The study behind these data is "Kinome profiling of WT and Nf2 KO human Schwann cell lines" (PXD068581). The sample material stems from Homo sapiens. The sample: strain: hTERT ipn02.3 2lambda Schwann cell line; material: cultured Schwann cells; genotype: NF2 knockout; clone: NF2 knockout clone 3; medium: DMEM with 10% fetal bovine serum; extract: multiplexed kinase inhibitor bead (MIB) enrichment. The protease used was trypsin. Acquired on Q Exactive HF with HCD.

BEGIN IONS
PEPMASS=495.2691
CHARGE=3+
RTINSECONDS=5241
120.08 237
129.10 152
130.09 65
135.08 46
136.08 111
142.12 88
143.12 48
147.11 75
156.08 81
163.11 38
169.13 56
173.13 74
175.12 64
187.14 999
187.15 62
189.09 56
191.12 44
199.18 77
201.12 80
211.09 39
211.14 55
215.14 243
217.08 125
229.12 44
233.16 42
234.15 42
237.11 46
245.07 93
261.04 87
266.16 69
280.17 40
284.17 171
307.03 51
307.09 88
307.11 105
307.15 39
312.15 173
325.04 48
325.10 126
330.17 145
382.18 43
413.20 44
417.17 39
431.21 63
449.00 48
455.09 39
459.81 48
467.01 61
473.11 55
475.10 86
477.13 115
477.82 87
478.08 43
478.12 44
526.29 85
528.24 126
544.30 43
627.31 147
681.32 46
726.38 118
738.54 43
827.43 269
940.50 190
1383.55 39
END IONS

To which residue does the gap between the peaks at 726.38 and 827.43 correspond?
They sit 101.05 apart, and that matches threonine (T) (residue mass 101.05).

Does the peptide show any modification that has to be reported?
No.

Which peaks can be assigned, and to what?
147.11  y1+ +K
284.17  y2+ +H
528.24  y4+ +ED
627.31  y5+ +V
726.38  y6+ +V
827.43  y7+ +T
940.50  y8+ +L
215.14  b2+ +TI
330.17  b3+ +D
431.21  b4+ +T
544.30  b5+ +I
129.10  y1-H2O+
130.09  y1-NH3+
266.16  y2-H2O+
312.15  b3-H2O+
526.29  b5-H2O+
187.14  a2+
173.13  TV-CO internal
189.09  DT-CO internal
201.12  TV internal
217.08  DT internal
229.12  ID internal

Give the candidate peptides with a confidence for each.
#1 TIDTILTVVEDHK (0.99)

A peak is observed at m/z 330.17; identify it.
Assignment for m/z 330.17: b3+, i.e. the first 3 residues (TID), charge 1+.

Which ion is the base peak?
The annotation at m/z 187.14 is a2+, which stands for the first 2 residues (TI), charge 1+, minus CO.

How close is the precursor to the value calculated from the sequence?
Using the theoretical m/z of 495.2716, one obtains an error of -5.0 ppm.